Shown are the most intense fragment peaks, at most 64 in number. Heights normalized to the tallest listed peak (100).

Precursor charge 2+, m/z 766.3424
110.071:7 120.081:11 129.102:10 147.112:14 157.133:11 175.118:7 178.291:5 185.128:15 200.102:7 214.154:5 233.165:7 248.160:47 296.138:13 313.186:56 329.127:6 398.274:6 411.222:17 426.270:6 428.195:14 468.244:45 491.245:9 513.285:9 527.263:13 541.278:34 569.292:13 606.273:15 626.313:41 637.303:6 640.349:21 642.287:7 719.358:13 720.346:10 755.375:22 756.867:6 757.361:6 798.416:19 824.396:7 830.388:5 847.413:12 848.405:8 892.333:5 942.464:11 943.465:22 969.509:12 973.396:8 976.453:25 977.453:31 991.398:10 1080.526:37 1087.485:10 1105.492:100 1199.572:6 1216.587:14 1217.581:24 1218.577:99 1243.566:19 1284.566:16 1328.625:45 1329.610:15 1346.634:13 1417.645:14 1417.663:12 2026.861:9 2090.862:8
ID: LPAC[+57.0215]VVDC[+47.9847]GTGYTK
Certainty: fair, 75%
Lower-ranked matches: LAPC[+57.0215]VVDC[+47.9847]GTGYTK (speculative, 15%)
Precursor neutral mass: 1530.670 Da
Fragment annotation under the best match:
129.102  y1-H2O
147.112  y1
248.160  y2
329.127  internal PAC[+57.0215]
411.222  y3
428.195  internal PAC[+57.0215]V
468.244  y4
513.285  a5
527.263  internal PAC[+57.0215]VV
541.278  b5
569.292  y5
626.313  y6
640.349  b6
642.287  internal PAC[+57.0215]VVD
755.375  b7
892.333  y8
973.396  y9-H2O
991.398  y9

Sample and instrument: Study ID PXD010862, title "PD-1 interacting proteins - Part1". Sample source (organism): Mus musculus. Conditions of this sample: material: CD4+ effector T cells; extract: Strep-Tactin affinity purification of PD-1 complexes. The peptides result from digestion with trypsin. Spectra were acquired on Orbitrap Fusion Lumos. Fragments with a clear isotope pattern were recalculated as singly charged ions.